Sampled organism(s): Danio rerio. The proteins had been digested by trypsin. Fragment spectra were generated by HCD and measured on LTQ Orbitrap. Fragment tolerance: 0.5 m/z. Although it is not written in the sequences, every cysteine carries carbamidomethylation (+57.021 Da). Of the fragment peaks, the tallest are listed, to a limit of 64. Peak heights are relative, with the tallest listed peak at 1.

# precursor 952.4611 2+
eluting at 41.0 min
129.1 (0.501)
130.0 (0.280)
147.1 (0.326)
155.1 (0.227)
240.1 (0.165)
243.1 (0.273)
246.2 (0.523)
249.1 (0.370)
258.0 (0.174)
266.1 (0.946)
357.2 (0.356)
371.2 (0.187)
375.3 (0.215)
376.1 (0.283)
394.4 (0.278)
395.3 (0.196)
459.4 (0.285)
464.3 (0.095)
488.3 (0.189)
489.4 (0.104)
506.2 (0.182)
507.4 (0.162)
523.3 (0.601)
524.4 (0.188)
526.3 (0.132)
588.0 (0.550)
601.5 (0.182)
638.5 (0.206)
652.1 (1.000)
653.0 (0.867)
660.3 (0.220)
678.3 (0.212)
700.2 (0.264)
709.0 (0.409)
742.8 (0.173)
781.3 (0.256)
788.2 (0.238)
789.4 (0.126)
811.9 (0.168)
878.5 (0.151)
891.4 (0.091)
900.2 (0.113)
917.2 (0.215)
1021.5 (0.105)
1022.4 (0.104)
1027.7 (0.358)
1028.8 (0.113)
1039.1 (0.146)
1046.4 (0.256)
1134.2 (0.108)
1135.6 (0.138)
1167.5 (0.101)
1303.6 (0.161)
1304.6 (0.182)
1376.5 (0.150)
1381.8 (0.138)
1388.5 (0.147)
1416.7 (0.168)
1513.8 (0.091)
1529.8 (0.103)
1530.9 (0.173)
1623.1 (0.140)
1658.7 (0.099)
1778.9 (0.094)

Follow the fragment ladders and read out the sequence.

The precursor, m/z 952.4611 with charge state 2+, has neutral mass 1902.908 Da.

Reading from the C-terminal end, the y series starts at water plus a proton (19.018):
y1 147.1: +128.1 = K/Q
y2 246.2: +99.1 = V
y3 375.3: +129.1 = E
y4 488.3: +113.0 = L/I
y5 601.5: +113.2 = L/I
y 1381.8: +780.3 = an unresolved gap
Final y -> MH+: 522.1 = an unresolved gap

b ladder, read from the N-terminal end, beginning with a proton (1.007):
b2 266.1: +265.1 = perhaps H + K/Q (order unknown)
b3 394.4: +128.3 = K/Q
b4 523.3: +128.9 = E
b5 660.3: +137.0 = H
b6 788.2: +127.9 = K/Q
b7 917.2: +129.0 = E
b8 1046.4: +129.2 = E
b10 1303.6: +257.2 = perhaps A + W, or C(+57.02) + P, or E + K/Q, or R + T (order unknown)
b11 1416.7: +113.1 = L/I
b12 1529.8: +113.1 = L/I
b13 1658.7: +128.9 = E
Between the last b ion and the whole peptide (MH+ - H2O): 227.2 = perhaps A + R, or K/Q + V, or L/I + N (order unknown)

That gives (265.1 Da)(K/Q)EH(K/Q)EE(257.2 Da)LLEV(K/Q); these steps do not settle the rest. Mass does not tell L from I, so L stands for either.

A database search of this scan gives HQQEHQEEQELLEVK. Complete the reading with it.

Gap 265.1 -> HQ (265.117)
Gap 257.2 -> QE (257.101)
The whole peptide comes to 1902.907 Da, against 1902.908 measured.

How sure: 99%
Matched peaks: b10²⁺ 652.1 | b2 266.1 | b4 523.3 | b9²⁺ 588.0 | y2 246.2 | y1-H2O 129.1 | b11²⁺ 709.0 | b2-NH3 249.1 | y3-H2O 357.2 | y1 147.1 | b7²⁺ 459.4 | b3-H2O 376.1 | b3 394.4 | b8 1046.4 | b6 788.2 | b5 660.3 | y3 375.3 | b7 917.2 | y4 488.3 | b4 13C 524.4 | b4-NH3 506.2 | y5 601.5 | b11 1416.7 | b10 1303.6 | y11 1381.8 | b7-NH3 900.2 | b12 1529.8 | b13 1658.7